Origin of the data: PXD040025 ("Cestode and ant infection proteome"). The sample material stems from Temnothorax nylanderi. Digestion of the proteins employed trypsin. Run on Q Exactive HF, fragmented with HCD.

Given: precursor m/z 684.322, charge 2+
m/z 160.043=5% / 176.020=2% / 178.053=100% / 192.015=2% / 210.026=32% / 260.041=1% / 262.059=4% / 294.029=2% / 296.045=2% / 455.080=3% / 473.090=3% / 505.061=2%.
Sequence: IGVFGEDEDTTGK (60%)
Peak labels: -